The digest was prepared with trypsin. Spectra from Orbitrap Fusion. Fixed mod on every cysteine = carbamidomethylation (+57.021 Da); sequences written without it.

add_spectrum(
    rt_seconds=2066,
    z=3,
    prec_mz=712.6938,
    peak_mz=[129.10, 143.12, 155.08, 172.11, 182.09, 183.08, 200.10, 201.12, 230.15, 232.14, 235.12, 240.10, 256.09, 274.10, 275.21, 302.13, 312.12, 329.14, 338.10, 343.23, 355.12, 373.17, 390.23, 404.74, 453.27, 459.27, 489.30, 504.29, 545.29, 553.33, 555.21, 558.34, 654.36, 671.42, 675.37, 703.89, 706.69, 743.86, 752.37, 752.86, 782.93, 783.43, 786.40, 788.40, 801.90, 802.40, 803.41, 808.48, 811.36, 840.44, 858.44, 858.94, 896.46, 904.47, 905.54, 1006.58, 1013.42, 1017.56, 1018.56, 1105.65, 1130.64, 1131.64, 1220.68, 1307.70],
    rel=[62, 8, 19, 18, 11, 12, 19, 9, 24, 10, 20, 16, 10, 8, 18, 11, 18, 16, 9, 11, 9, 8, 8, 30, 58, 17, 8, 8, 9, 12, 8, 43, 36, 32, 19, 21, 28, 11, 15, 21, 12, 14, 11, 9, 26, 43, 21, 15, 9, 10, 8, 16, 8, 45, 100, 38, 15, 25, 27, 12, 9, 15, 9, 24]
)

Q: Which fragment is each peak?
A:
- a2+, 172.11
- b2-H2O+, 182.09
- b2-NH3+, 183.08
- b2+, 200.10
- int. VT, 201.12
- y2+, 232.14
- int. PH, 235.12
- int. DSA-H2O, 256.09
- int. DSA, 274.10
- int. VSD, 302.13
- b3-NH3+, 312.12
- b3+, 329.14
- int. DSAV, 373.17
- y7++, 404.74
- y8++, 453.27
- y4+, 459.27
- y10++, 553.33
- b5-NH3+, 555.21
- y5+, 558.34
- y12++, 654.36
- y6+, 671.42
- y13++, 703.89
- p-H2O+++, 706.69
- y15++, 782.93
- y15++ 13C, 783.43
- y7+, 808.48
- b8-H2O+, 811.36
- y16++, 840.44
- y17++, 904.47
- y8+, 905.54
- y9+, 1006.58
- b10-H2O+, 1013.42
- y10+, 1105.65
- y11+, 1220.68
- y12+, 1307.70

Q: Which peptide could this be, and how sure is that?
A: QAEQDSAVSDVTPHIVNIGR
Confidence: secure

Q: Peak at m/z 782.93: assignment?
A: The ion at m/z 782.93 is y15++, corresponding to the last 15 residues (SAVSDVTPHIVNIGR), charge 2+.

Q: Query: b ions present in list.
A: b2 and b3.